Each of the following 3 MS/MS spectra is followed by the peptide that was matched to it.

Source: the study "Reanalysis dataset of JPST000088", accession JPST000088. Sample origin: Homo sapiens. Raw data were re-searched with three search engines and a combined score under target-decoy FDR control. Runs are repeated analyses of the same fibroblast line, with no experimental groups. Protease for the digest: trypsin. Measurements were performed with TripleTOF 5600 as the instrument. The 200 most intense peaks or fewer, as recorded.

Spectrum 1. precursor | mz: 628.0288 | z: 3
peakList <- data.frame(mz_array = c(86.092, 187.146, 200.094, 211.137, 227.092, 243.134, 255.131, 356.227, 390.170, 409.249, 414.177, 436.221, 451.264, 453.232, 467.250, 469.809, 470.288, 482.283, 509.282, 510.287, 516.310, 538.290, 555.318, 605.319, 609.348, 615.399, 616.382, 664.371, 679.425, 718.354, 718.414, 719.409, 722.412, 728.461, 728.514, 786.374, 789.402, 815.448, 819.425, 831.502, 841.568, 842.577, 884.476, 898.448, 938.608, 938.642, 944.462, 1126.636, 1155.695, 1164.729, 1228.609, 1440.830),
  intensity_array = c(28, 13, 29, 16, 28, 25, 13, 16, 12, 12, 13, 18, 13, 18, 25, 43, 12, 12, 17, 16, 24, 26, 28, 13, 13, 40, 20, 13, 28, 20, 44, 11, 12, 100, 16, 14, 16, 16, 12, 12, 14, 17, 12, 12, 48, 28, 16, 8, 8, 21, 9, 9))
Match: AQLELYPEPLLVANAIK (highly likely)
Matched intensity: 31%; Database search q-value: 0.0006; Protein match: Hyccin (HYCC1, Q9BYI3); Protein's organism: Homo sapiens; Measured neutral mass: 1881.065 Da
Peak identities: 516.310 = y5; 728.461 = y7; 938.608 = y9; 469.809 = y9 2+; 664.371 = y12 2+; 1440.830 = y13; 555.318 = b5; 944.462 = b8; 356.227 = y7-NH3 2+; 538.290 = b5-NH3

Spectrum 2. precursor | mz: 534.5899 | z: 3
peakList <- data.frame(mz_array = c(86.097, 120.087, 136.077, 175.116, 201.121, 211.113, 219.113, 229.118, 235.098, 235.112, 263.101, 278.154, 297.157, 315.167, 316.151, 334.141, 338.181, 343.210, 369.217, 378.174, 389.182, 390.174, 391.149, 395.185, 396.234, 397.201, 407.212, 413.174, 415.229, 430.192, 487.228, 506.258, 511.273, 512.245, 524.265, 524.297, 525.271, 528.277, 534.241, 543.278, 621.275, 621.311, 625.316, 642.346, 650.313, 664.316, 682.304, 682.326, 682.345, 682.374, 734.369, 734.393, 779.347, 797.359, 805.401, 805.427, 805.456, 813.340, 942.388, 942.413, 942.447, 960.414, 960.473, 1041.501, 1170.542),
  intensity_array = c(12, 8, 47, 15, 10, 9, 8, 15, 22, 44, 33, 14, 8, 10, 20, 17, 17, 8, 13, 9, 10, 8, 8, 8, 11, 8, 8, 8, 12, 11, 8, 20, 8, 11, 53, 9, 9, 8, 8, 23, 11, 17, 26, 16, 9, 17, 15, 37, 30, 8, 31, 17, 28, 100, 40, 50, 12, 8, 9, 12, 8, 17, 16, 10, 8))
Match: INSVEVYDGTWYR (almost certain)
Matched intensity: 49%; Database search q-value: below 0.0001; Protein match: Inactive tyrosine-protein kinase 7 (PTK7, Q13308); Protein's organism: Homo sapiens; Measured neutral mass: 1600.748 Da
Peak identities: 175.116 = y1; 338.181 = y2; 524.265 = y3; 625.316 = y4; 682.326 = y5; 797.359 = y6; 960.414 = y7; 315.167 = b3; 543.278 = b5; 642.346 = b6; 805.401 = b7; 664.316 = y5-H2O; 779.347 = y6-H2O; 390.174 = y6-H2O 2+; 942.413 = y7-H2O; 1170.542 = y9-H2O; 297.157 = b3-H2O; 397.201 = b4-NH3; 229.118 = VE internal; 316.151 = SVE internal; 430.192 = NSVE internal; 86.097 = imm(L/I); 136.077 = imm(Y); 525.271 = y3 isotope

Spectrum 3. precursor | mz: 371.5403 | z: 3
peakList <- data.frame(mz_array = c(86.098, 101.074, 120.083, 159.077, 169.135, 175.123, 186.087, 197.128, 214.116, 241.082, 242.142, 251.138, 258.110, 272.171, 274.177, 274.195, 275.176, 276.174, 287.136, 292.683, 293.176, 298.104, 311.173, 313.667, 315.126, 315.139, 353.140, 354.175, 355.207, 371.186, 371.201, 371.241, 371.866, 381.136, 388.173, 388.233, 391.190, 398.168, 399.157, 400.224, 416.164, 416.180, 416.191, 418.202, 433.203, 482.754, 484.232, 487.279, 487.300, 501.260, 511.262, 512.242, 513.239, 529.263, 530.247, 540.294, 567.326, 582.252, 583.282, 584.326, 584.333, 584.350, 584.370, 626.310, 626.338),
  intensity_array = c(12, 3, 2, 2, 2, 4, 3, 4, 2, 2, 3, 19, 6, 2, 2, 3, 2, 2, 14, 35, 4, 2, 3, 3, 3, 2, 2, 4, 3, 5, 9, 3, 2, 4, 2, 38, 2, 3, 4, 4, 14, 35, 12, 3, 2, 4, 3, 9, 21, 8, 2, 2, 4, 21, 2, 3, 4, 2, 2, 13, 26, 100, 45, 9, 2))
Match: TGQEIPVNVR (almost certain)
Matched intensity: 55%; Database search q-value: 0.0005; Protein match: Cytosolic non-specific dipeptidase (CNDP2, Q96KP4); Protein's organism: Homo sapiens; Measured neutral mass: 1111.599 Da
Peak identities: 388.233 = y3; 487.300 = y4; 584.350 = y5; 292.683 = y5 2+; 159.077 = b2; 287.136 = b3; 416.180 = b4; 529.263 = b5; 626.310 = b6; 567.326 = y5-NH3; 398.168 = b4-H2O; 399.157 = b4-NH3; 512.242 = b5-NH3; 169.135 = PV-CO internal; 186.087 = GQ internal; 197.128 = PV internal; 258.110 = QE internal; 311.173 = PVN internal; 86.098 = imm(L/I)